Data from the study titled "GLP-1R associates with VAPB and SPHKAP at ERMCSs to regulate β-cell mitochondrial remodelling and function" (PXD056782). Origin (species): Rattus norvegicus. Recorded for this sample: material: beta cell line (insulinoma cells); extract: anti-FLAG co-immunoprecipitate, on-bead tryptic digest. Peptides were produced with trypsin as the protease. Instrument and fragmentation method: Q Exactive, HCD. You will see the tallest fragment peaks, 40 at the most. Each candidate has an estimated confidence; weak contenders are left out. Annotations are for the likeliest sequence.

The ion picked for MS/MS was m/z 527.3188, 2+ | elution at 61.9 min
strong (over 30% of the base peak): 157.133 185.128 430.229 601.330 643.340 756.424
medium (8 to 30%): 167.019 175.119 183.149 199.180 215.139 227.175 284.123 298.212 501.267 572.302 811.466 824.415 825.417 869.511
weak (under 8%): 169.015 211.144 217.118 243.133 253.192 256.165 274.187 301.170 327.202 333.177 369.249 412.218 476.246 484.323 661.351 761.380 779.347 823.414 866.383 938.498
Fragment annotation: y3 333.18, y4 430.23, y5 501.27, y6 572.30, y7 643.34, y8 756.42, y9 869.51, b2 185.13, b3 298.21, y4-H2O 412.22, a2 157.13, internal-II-CO 199.18, internal-II 227.18, internal-LAA 256.17, internal-PGE 284.12, internal-LAAA 327.20, internal-ILAA 369.25
Best candidate: AIILAAAPGEK (very high)
Modified residues: none; Chemical formula: C48H84N12O14; Monoisotopic mass: 1052.6230 Da; Precursor mass error: +0.0 ppm; Intensity explained: 66%; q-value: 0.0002; Protein: DNA (cytosine-5)-methyltransferase 1 (Dnmt1, Q9Z330); Location: 1318-1328; Measured neutral mass: 1052.623 Da; Order not shown by the fragments: A1-I2, G9-K11